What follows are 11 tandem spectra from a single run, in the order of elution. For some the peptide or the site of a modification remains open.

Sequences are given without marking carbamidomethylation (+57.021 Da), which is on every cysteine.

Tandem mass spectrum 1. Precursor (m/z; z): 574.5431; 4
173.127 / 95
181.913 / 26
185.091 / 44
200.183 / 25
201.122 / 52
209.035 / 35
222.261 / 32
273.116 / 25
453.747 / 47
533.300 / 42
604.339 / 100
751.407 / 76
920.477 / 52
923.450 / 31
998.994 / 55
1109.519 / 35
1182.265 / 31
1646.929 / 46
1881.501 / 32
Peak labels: 533.300 y(5), 604.339 y(6), 751.407 y(7), 998.994 y(19)^2, 185.091 b(2)
Interpretation: PSLSSTSSRPTTGFHFAASLSR picked at isotope +1 (60%)
Precursor neutral mass: 2294.143 Da (M+1 peak)

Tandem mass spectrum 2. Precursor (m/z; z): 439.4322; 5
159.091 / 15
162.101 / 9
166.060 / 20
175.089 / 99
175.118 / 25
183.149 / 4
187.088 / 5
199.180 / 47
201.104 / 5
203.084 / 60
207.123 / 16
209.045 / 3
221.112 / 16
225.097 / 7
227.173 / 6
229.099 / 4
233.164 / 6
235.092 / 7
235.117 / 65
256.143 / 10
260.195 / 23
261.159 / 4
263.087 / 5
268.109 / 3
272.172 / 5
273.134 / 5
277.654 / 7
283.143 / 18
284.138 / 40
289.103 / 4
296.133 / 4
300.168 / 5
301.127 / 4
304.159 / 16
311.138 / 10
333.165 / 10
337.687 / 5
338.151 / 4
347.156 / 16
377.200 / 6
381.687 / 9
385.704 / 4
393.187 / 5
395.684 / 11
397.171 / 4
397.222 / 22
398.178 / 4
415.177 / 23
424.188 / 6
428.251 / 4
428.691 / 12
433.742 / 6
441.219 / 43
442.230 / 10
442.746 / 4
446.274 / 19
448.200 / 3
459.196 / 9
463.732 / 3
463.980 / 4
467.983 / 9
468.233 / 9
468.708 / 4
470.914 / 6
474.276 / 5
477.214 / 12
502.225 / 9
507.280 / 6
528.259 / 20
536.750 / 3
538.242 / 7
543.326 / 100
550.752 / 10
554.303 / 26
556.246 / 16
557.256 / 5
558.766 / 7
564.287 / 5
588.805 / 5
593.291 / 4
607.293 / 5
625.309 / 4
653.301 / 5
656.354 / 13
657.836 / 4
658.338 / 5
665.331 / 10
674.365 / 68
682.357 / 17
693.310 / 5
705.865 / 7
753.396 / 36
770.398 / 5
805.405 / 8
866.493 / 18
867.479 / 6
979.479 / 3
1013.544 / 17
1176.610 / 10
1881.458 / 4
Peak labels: 175.118 y(1), 304.159 y(2), 441.219 y(3), 221.112 y(3)^2, 554.303 y(4), 277.654 y(4)^2, 682.357 y(5), 753.396 y(6), 377.200 y(6)^2, 433.742 y(7)^2, 1013.544 y(8), 507.280 y(8)^2, 1176.610 y(9), 588.805 y(9)^2, 705.865 y(11)^2, 470.914 y(11)^3, 227.173 b(2), 424.188 y(3)-NH3, 665.331 y(5)-NH3, 333.165 y(5)-NH3^2, 199.180 a(2), 296.133 internal HSA, 393.187 internal PHSA, 398.178 internal YPH, 459.196 internal HSAY, 556.246 internal PHSAY, 653.301 internal PHSAYP
Interpretation: LLPHSAYPHYFLAQIHER picked at isotope +1 (99%)
PTMs: none
Explained intensity: 28%
Precursor neutral mass: 2192.125 Da (M+1 peak)

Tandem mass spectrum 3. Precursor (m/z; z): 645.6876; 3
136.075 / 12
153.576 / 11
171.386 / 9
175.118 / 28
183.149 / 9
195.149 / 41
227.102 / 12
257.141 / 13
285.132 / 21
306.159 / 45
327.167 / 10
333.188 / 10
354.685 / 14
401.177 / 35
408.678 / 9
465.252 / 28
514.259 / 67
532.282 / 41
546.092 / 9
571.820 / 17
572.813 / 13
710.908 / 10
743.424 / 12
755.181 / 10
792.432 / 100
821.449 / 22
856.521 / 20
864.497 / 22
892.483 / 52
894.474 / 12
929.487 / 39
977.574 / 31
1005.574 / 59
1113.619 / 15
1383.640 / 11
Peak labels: 175.118 y(1), 333.188 y(3), 532.282 y(5), 792.432 y(7), 929.487 y(8), 465.252 y(8)^2, 1113.619 y(10), 710.908 y(13)^2, 401.177 b(3), 514.259 b(4), 306.159 b(5)^2, 354.685 b(6)^2, 821.449 b(7), 892.483 b(8), 1005.574 b(9), 571.820 b(10)^2, 864.497 a(8), 977.574 a(9), 257.141 internal HF-CO, 285.132 internal HF
Interpretation: REDIPPLALHFIAQSAR picked at isotope +1 (99%)
PTMs: none
Explained intensity: 77%
Precursor neutral mass: 1934.041 Da (M+1 peak)

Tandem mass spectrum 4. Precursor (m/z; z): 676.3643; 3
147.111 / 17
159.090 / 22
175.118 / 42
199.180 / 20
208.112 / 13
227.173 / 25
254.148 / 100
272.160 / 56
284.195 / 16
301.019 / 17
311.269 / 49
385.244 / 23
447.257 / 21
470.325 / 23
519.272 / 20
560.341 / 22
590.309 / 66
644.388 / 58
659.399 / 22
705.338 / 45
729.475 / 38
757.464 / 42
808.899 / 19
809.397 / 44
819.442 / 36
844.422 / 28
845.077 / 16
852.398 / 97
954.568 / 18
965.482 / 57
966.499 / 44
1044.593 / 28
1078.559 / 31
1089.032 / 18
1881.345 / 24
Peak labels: 147.111 y(1), 447.257 y(4), 560.341 y(5), 659.399 y(6), 819.442 y(7), 644.388 b(6), 757.464 b(7), 1044.593 b(10), 272.160 y(5)-NH3^2, 965.482 y(8)-NH3, 729.475 a(7)
Interpretation: RLFIGGLATDYCVLNSVK picked at isotope +1 (90%)
PTMs: only the fixed ones
Explained intensity: 33%
Precursor neutral mass: 2026.071 Da (M+1 peak)

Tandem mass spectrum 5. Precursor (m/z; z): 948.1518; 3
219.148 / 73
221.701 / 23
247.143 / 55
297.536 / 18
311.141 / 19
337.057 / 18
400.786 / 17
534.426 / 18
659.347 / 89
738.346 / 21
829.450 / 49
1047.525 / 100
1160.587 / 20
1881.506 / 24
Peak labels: 659.347 y(7), 829.450 y(9), 1047.525 y(11), 1160.587 y(12), 247.143 b(2), 219.148 a(2)
Interpretation: VFVDSDLEHKGNLNLLSMGLPSAAASR picked at isotope +1 (50%)
Precursor neutral mass: 2841.434 Da (M+1 peak)

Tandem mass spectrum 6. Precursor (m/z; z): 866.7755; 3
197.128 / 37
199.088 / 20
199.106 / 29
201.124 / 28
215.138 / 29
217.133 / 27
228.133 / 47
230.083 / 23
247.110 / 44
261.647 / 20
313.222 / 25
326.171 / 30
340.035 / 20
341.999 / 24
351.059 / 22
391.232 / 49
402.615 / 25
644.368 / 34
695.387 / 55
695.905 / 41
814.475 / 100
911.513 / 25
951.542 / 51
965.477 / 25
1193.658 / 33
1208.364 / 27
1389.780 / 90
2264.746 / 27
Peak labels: 644.368 y(6), 814.475 y(8), 951.542 y(9), 1193.658 y(11), 1389.780 y(13), 695.387 y(13)^2, 247.110 b(2), 197.128 internal PV, 228.133 internal NI, 326.171 internal PVE
Interpretation: VM[+15.9949]QECNIGLFPVELHAVAGLVER picked at isotope +1 (90%)
PTMs: oxidation on M2
Explained intensity: 52%
Precursor neutral mass: 2597.305 Da (M+1 peak)

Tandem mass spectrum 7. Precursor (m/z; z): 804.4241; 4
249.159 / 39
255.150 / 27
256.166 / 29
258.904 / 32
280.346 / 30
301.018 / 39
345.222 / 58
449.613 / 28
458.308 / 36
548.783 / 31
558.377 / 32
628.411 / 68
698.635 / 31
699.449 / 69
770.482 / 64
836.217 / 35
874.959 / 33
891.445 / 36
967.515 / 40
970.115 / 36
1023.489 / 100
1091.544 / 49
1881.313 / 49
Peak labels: 345.222 y(3), 458.308 y(4), 628.411 y(6), 699.449 y(7), 770.482 y(8), 1023.489 b(19)^2, 256.166 internal IAA
Interpretation: STELGKPILYLTGAHDM[+15.9949]SDPSTIAAAVILGR picked at isotope +1 (60%)
Precursor neutral mass: 3213.667 Da (M+1 peak)

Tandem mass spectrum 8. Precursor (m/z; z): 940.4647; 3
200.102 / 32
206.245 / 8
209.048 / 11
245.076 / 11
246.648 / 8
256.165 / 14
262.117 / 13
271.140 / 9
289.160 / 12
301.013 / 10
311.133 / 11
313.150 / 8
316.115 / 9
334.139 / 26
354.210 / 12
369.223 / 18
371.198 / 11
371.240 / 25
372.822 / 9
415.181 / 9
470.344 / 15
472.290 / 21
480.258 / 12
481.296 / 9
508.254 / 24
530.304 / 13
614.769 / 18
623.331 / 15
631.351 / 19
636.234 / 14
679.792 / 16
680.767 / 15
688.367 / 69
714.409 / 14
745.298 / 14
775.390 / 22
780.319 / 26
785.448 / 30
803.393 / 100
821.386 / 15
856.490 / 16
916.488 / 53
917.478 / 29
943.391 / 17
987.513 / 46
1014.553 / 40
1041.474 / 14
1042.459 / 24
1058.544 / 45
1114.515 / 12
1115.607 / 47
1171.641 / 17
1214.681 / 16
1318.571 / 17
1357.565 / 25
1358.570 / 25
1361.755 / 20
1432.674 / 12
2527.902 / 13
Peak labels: 371.240 y(3), 472.290 y(4), 714.409 y(6), 785.448 y(7), 856.490 y(8), 1014.553 y(10), 1115.607 y(11), 1214.681 y(12), 1361.755 y(13), 780.319 b(6), 943.391 b(7), 1042.459 b(8), 614.769 b(10)^2, 1357.565 b(11), 354.210 y(3)-NH3, 316.115 internal ADE, 415.181 internal VADE, 1358.570 b(11) iso1
Interpretation: FTRDEMYVADEVFVTGTAAELTPVR picked at isotope +2 (99%)
PTMs: none
Explained intensity: 32%
Precursor neutral mass: 2818.372 Da (M+2 peak)

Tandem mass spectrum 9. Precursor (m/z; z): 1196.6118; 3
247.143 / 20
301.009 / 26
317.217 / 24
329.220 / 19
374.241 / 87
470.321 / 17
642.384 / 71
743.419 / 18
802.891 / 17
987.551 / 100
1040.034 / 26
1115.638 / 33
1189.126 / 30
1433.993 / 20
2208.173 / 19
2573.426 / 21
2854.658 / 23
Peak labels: 317.217 y(3), 642.384 y(6), 743.419 y(7), 987.551 y(9), 1115.638 y(10), 1040.034 y(19)^2, 1189.126 y(23)^2, 374.241 b(3), 247.143 internal FV
Interpretation: LLFVSGYTDDVGLGAGDQASTYLQKPFTPEVVAK picked at isotope +1 (60%)
Precursor neutral mass: 3586.814 Da (M+1 peak)

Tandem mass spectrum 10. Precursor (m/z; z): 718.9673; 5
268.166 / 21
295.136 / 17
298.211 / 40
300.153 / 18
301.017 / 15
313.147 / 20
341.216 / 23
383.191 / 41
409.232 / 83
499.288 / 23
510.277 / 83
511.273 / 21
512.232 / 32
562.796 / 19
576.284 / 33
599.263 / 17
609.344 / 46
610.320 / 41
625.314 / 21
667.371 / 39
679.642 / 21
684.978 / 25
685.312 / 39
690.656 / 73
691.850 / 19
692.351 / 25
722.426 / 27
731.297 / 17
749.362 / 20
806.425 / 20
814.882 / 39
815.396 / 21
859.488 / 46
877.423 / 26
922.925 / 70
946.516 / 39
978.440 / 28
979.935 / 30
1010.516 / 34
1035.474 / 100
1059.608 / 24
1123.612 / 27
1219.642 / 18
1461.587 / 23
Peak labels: 409.232 y(3), 510.277 y(4), 609.344 y(5), 722.426 y(6), 859.488 y(7), 946.516 y(8), 1059.608 y(9), 1219.642 y(10), 610.320 y(10)^2, 691.850 y(11)^2, 749.362 y(12)^2, 814.882 y(13)^2, 922.925 y(15)^2, 1035.474 y(17)^2, 690.656 y(17)^3, 341.216 b(3), 499.288 b(5), 667.371 b(7), 1010.516 b(10), 1123.612 b(11), 978.440 y(16)-NH3^2, 268.166 internal PAV, 298.211 internal ILA, 313.147 internal PQS, 383.191 internal PAVD, 512.232 internal PAVDE, 625.314 internal PAVDEI, 692.351 y(11)^2 iso1
Interpretation: VLQASPAVDEIILAVPQSEMDYCLSHLVTPHR picked at isotope +2 (99%)
PTMs: only the fixed ones
Explained intensity: 75%
Precursor neutral mass: 3589.800 Da (M+2 peak)

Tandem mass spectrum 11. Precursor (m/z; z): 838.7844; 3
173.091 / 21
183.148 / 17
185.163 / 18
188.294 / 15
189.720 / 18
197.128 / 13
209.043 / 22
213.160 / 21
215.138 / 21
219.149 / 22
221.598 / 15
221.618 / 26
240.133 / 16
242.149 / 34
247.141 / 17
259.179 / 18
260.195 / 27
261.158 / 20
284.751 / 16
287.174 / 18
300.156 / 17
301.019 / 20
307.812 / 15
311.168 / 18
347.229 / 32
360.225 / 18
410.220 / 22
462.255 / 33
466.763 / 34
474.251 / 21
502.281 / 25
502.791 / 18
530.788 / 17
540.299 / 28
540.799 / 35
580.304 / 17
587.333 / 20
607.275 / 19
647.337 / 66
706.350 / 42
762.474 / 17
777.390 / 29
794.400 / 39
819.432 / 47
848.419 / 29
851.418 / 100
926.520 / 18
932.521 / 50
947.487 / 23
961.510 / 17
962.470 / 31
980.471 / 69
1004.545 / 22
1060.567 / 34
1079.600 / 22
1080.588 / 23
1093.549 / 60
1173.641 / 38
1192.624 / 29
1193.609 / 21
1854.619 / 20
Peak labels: 260.195 y(2), 347.229 y(3), 462.255 y(4), 647.337 y(6), 794.400 y(7), 851.418 y(8), 980.471 y(9), 1093.549 y(10), 1192.624 y(11), 242.149 b(3), 848.419 b(9), 947.487 b(10), 474.251 b(10)^2, 1060.567 b(11), 530.788 b(11)^2, 1173.641 b(12), 587.333 b(12)^2, 777.390 y(7)-NH3, 962.470 y(9)-H2O, 173.091 internal AT, 185.163 internal VI-CO, 213.160 internal VI, 219.149 internal FV-CO, 240.133 internal AAP, 247.141 internal FV, 261.158 internal LF, 300.156 internal LEG, 311.168 internal AAPA, 360.225 internal LFV
Interpretation: VAAPAATEHVILFVLEGFGQDSLK picked at isotope +2 (99%)
PTMs: none
Explained intensity: 56%
Precursor neutral mass: 2513.331 Da (M+2 peak)

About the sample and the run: The sample is from Nitrospira moscoviensis. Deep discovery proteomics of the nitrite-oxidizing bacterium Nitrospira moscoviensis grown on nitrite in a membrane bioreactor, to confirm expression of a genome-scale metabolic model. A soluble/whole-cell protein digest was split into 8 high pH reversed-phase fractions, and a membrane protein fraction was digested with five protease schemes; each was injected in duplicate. For digestion, trypsin was used. Which instrument? Q Exactive.